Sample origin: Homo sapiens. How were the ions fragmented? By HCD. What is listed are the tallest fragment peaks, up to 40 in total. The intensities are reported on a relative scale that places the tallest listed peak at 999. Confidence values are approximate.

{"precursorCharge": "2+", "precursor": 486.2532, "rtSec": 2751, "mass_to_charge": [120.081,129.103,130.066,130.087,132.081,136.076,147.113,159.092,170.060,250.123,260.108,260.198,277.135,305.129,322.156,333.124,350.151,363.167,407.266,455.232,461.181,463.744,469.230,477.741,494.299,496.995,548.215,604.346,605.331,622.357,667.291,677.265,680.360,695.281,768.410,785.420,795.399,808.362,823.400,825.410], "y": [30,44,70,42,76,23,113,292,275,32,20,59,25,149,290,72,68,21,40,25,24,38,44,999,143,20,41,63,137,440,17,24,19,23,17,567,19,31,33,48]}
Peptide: WYQSFLK
Probability: 99%
Theoretical neutral mass: 970.4913 Da | Error: +0.6 ppm | Protein: Recoverin (RCVRN, P35243) | Position in protein: 31-37 | Taxon: Homo sapiens | Observed mass: 970.492 Da
Annotated peaks: 147.113 [y1], 260.198 [y2], 407.266 [y3], 494.299 [y4], 622.357 [y5], 785.420 [y6], 350.151 [b2], 129.103 [y1-H2O], 130.087 [y1-NH3], 604.346 [y5-H2O], 605.331 [y5-NH3], 461.181 [b3-NH3], 548.215 [b4-NH3], 695.281 [b5-NH3], 808.362 [b6-NH3], 322.156 [a2], 477.741 [parent-NH3²⁺], 363.167 [internal QSF], 120.081 [Imm-F], 136.076 [Imm-Y], 159.092 [Imm-W]